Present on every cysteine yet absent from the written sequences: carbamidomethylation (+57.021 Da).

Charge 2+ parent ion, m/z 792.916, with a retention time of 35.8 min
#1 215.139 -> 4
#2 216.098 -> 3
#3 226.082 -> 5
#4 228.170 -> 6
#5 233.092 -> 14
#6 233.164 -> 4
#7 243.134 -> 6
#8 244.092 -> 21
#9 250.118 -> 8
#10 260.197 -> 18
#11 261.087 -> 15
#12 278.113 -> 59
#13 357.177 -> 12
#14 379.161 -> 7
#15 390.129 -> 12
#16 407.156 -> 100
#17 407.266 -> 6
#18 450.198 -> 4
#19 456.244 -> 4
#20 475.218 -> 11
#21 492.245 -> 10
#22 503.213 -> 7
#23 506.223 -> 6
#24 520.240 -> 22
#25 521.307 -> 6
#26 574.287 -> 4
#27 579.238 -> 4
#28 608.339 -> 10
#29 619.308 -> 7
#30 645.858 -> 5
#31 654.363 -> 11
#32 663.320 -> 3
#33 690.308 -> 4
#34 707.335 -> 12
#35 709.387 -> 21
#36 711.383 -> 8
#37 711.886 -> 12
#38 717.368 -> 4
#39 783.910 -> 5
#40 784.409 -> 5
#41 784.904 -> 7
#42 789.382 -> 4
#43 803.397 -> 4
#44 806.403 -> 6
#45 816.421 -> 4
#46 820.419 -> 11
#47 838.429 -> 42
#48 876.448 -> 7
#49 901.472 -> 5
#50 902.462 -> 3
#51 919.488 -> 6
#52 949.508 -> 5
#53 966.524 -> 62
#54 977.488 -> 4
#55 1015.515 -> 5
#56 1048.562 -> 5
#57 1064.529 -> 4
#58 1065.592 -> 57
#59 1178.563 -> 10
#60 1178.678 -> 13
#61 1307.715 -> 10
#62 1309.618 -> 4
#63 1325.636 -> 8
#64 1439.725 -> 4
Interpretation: YNEIVKETSNFIK (confidence 99%)
PTMs: none
Elemental formula: C72H113N17O23
Cleavages seen: 11 of 12
From protein: Elongation factor 1-alpha (CTHT_0012210, G0S136)
Neutral mass: 1583.817 Da
Ion assignments:
215.139,EI-CO internal
216.098,NE-CO internal
226.082,NE-H2O internal
228.170,VK internal
243.134,EI internal
244.092,NE internal
250.118,a2
260.197,y2
261.087,b2-NH3
278.113,b2
357.177,NEI internal
379.161,a3
390.129,b3-NH3
407.156,b3
407.266,y3
450.198,TSNF internal
456.244,NEIV internal
492.245,a4
503.213,b4-NH3
520.240,b4
521.307,y4
608.339,y5
619.308,b5
654.363,y11^2+
663.320,b11^2+
709.387,y6
711.383,y12^2+
711.886,y12^2+ 13C
783.910,p-H2O^2+
784.409,p-NH3^2+
784.904,p-NH3^2+ 13C
820.419,y7-H2O
838.429,y7
876.448,b7
966.524,y8
977.488,b8
1048.562,y9-NH3
1064.529,b9
1065.592,y9
1178.563,b10
1178.678,y10
1307.715,y11
1325.636,b11

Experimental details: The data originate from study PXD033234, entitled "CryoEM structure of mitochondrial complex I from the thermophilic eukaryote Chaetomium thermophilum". The sample under study is from Thermochaetoides thermophila. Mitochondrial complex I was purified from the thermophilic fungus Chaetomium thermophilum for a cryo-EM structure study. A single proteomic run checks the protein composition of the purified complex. Experimental condition: material: purified mitochondrial complex I. Protein cleavage by trypsin. Which instrument and fragmentation? Orbitrap Fusion Lumos and HCD.